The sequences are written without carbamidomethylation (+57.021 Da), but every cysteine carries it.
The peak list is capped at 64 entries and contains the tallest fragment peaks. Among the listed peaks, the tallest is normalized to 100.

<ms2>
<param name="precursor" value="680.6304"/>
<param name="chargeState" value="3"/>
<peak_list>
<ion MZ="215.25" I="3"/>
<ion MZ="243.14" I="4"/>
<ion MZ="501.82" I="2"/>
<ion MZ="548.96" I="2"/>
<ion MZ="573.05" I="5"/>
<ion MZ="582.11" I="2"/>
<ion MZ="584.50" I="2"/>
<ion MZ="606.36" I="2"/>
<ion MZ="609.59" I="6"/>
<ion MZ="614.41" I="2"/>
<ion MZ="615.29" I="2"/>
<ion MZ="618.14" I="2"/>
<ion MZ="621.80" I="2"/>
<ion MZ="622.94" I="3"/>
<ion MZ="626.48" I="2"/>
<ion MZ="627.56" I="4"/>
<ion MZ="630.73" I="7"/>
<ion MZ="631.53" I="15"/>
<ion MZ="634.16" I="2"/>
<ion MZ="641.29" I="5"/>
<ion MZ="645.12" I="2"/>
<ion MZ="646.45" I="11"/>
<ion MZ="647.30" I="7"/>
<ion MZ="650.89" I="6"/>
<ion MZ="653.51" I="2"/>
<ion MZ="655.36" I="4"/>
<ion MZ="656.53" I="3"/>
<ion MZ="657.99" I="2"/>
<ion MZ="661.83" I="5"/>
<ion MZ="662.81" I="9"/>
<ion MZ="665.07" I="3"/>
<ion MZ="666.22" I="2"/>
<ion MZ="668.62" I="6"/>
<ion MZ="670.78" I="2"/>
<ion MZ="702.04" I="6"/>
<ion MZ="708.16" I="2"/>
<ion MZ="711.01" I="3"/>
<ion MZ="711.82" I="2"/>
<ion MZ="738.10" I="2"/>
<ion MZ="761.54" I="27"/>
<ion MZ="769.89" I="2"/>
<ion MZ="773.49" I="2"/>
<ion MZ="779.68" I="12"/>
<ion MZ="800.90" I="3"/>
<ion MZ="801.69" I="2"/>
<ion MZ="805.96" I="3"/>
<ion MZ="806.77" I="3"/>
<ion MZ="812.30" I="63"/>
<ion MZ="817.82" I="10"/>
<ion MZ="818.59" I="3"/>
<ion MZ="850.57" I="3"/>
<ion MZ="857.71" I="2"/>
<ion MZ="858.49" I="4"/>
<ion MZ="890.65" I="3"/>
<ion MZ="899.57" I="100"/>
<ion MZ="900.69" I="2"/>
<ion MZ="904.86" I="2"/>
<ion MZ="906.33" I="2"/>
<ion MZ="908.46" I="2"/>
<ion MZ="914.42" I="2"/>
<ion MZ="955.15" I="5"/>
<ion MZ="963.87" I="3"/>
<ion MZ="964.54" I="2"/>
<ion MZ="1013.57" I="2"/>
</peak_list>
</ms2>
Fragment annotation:
mz,ion
646.45,y12^2
711.01,y13^2 +E
761.54,y14^2 +T
817.82,y15^2 +I
899.57,y16^2 +Y
963.87,y17^2 +E
243.14,b2 +IE
812.30,y6-17
661.83,y13-98^2
ID: IEYITEFGGGSGDM[+15.9949]RS[+79.9663]PK (low); alternatively IEYITEFGGGS[+79.9663]GDM[+15.9949]RSPK (very low)
The fragments leave the site open.

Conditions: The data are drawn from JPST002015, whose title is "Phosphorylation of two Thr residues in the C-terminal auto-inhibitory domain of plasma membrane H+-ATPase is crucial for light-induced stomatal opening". This one is from Arabidopsis thaliana. Recorded for this sample: material: guard cell protoplasts; extract: phosphopeptides (HAMMOC enrichment). Proteins were proteolysed with trypsin. The data come from LTQ Orbitrap. MS2 resolution: low (0.5 m/z tolerance).